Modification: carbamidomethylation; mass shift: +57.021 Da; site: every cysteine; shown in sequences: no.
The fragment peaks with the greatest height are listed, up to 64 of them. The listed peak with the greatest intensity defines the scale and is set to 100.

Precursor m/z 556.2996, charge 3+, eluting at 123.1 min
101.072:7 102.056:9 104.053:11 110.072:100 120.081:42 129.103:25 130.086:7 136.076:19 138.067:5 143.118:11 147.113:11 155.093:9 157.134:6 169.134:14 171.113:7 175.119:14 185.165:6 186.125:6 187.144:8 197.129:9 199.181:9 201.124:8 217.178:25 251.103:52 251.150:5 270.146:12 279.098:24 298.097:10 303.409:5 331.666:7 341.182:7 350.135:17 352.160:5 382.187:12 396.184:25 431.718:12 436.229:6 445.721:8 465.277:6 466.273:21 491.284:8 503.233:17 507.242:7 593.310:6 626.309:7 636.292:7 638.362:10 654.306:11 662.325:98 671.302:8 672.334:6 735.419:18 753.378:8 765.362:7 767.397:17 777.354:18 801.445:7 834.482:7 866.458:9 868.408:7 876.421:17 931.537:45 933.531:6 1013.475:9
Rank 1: DYAVSTVPVAD[Dehydrated]GLHLK
Match probability: 35%
Observed mass: 1665.877 Da
Annotated peaks: immonium H (110.072), y1-H2O (129.103), y1-NH3 (130.086), immonium Y (136.076), y1 (147.113), a2 (251.103), b2 (279.098), b3 (350.135), y9²⁺ (466.273), y7 (735.419), y8 (834.482), y9 (931.537)

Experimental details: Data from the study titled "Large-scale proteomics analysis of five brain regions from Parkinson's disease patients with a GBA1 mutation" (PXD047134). Sampled organism(s): Homo sapiens. Conditions of this sample: material: brain tissue; clinical group: idiopathic Parkinson's disease. The proteins were cleaved with trypsin. Fragmentation was carried out by HCD, with Q Exactive HF as the instrument.